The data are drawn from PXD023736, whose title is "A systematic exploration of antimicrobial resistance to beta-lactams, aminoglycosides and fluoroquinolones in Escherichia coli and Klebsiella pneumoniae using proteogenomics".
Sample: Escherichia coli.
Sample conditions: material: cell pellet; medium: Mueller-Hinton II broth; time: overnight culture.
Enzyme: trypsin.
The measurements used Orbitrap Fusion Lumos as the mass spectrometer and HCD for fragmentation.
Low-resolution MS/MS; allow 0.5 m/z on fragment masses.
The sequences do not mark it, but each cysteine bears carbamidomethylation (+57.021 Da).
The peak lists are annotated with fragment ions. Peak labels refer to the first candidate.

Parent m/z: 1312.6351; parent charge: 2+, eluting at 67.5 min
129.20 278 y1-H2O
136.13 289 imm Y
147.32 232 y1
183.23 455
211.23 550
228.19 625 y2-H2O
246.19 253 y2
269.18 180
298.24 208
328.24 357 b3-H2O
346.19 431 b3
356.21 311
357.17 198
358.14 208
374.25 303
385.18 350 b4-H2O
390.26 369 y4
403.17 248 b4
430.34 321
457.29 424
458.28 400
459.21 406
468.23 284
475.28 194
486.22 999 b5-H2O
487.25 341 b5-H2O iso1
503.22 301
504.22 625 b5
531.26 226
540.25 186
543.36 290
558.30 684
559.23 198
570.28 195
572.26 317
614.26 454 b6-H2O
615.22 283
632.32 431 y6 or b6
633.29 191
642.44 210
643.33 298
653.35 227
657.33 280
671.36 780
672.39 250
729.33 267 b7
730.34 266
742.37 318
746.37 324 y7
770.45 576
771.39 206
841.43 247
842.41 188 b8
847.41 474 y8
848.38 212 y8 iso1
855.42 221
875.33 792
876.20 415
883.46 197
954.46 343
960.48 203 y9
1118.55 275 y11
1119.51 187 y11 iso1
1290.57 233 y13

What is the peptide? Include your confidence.
(-17.03)-QFSGTQPLYTLDGDGTLTNNQSGVK
Probability: 90%

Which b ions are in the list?
b3, b4, b5, b7 and b8.

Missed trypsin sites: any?
No.